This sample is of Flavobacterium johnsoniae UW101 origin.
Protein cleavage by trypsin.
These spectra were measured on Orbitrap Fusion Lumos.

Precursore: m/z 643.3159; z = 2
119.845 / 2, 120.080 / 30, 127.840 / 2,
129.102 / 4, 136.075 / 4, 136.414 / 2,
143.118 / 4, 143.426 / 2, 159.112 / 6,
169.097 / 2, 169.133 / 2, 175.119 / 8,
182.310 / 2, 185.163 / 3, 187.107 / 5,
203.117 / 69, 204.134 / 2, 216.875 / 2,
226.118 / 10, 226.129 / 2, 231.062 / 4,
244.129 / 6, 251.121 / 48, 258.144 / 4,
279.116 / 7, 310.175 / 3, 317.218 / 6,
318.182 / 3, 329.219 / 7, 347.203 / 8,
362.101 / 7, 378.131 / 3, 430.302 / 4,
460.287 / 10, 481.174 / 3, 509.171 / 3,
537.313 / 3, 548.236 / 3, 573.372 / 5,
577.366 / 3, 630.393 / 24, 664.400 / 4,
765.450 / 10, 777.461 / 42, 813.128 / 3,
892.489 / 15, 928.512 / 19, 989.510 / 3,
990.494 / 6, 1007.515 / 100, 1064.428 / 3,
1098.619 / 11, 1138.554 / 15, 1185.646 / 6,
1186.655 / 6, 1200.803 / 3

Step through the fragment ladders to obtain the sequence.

Charge 2+ and m/z 643.3159 put the neutral mass of the precursor at 1284.617 Da.

y ladder, read from the C-terminal end, beginning with water plus a proton (19.018):
y1 175.119: +156.101 = R
y3 347.203: +172.084 = a mass that would fit A + T
y4 460.287: +113.084 = L/I
y5 573.372: +113.085 = L/I
y6 630.393: +57.021 = G
y7 777.461: +147.068 = F
y8 892.489: +115.028 = D
y9 1007.515: +115.026 = possibly D
y10 1138.554: +131.039 = M
The whole peptide (MH+) lies 147.07 above the last y ion, matching F

Reading the b ions from the N-terminus, with a proton (1.007) as the start:
b2 279.116: +278.109 = a mass that would fit D + Y, or F + M
b4 509.171: +230.055 = possibly D + D

Combined: FM{115.026}DFGLL{172.084}R. These steps give only the mass of each gap. L is written for L/I.

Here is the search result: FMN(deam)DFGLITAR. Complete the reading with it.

N(deam) weighs 115.027, for the gap of 115.026.
TA weighs 172.085, for the gap of 172.084.
Peptide mass: 1284.617 Da (calculated).

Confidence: very strong
Assignments: imm F at 120.080; y1 at 175.119; internal N(deam)D at 231.062; a2 at 251.121; b2 at 279.116; internal FGL at 318.182; y3 at 347.203; internal MN(deam)D at 362.101; internal N(deam)DF at 378.131; y4 at 460.287; a4 at 481.174; b4 at 509.171; y5 at 573.372; y6 at 630.393; y7 at 777.461; y8 at 892.489; y9-H2O at 989.510; y9-NH3 at 990.494; y9 at 1007.515; y10 at 1138.554